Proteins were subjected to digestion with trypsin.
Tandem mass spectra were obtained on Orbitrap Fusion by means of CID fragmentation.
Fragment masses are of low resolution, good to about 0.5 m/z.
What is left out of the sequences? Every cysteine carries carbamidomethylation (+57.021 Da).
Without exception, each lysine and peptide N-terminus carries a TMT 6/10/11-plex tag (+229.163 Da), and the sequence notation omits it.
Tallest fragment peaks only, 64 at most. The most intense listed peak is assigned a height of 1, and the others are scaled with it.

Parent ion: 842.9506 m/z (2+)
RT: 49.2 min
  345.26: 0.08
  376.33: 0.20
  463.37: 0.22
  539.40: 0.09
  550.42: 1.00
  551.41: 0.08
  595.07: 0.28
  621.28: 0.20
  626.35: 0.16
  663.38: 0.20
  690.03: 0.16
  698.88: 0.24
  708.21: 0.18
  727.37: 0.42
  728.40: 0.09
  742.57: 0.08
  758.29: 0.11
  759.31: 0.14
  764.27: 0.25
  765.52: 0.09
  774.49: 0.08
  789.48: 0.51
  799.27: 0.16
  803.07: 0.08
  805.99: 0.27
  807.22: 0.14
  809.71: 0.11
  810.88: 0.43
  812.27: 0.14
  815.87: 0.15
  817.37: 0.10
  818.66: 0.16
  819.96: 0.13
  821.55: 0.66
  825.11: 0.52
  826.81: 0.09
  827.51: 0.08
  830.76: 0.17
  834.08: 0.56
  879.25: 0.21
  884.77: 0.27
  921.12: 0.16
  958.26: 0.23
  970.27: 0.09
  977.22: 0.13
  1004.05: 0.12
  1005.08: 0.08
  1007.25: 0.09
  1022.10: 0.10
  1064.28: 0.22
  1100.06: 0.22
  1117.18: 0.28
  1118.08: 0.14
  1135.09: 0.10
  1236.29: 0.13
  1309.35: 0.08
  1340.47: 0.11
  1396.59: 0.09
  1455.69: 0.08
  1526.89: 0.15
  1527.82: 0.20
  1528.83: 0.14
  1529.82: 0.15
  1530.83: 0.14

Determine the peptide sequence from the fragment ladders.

Precursor (2+) at m/z 842.9506: neutral mass 1683.887 Da.

y ladder as read from the C-terminus, with water plus a proton (19.018) as the base:
y1 376.33: +357.31 = K(+229.16)
y2 539.40: +163.07 = Y
y3 626.35: +86.95 = S
y4 727.37: +101.02 = T
y 1064.28: +336.91 = residues not identified by this step
y 1340.47: +276.19 = a gap consistent with E + F, or E + M(+15.99), or L/I + Y
Taking the last y ion from MH+ leaves 344.42 = D with the terminal +229.16

In the b series, reading runs from the N-terminus and begins at a proton (1.007):
b1 345.26: +344.25 = D with the terminal +229.16
b3 621.28: +276.02 = a gap consistent with E + F, or E + M(+15.99), or L/I + Y
b4 708.21: +86.93 = S
b6 958.26: +250.05 = a gap consistent with H + L/I, or S + Y
b 1309.35: +351.09 = residues not identified by this step
From the end of the b ladder to the whole peptide (MH+, less water): 357.53 = K(+229.16)

Result: D<276.02>S<250.05>TSYK, incomplete where a mass is shown.

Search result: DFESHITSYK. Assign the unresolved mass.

FE weighs 276.111, for the gap of 276.02.
HI weighs 250.143, for the gap of 250.05.
Whole peptide: calculated 1683.887 Da, measured 1683.887.

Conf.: secure
Ion assignments: parent-H2O²⁺ at 834.08, y4 at 727.37, b6 at 958.26, y7 at 1064.28, y1 at 376.33, b3 at 621.28, b4 at 708.21, y3 at 626.35, y9 at 1340.47, y2 at 539.40, y4 isotope at 728.40, b1 at 345.26, b9 at 1309.35, b5-H2O at 827.51